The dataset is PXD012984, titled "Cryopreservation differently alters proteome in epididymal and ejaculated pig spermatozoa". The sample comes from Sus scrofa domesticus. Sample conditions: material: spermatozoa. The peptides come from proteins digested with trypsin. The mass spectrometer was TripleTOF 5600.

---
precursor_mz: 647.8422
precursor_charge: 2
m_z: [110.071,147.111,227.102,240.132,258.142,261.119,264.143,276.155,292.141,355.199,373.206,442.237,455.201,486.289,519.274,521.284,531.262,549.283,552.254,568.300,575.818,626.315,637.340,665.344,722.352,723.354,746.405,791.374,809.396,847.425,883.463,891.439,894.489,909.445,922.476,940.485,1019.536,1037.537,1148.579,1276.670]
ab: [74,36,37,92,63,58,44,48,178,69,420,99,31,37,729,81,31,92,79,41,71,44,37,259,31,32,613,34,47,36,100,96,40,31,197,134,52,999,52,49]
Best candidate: GSIPGHPYLPEK
Assignment confidence: 99%
Error: -1.5 ppm; Bond coverage: 9 of 11; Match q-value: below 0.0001
Fragment assignments: imm(H) (110.071); y1 (147.111); int. PE (227.102); b3-H2O (240.132); b3 (258.142); y2 (276.155); int. PGH (292.141); b4 (355.199); y3 (373.206); y7^2+ (442.237); int. GHPY (455.201); y4 (486.289); y9^2+ (519.274); a6 (521.284); b6-H2O (531.262); b6 (549.283); int. PGHPY (552.254); y10^2+ (575.818); y6 (746.405); b8-H2O (791.374); b8 (809.396); y7 (883.463); b9 (922.476); y8 (940.485); b10 (1019.536); y9 (1037.537); b11 (1148.579)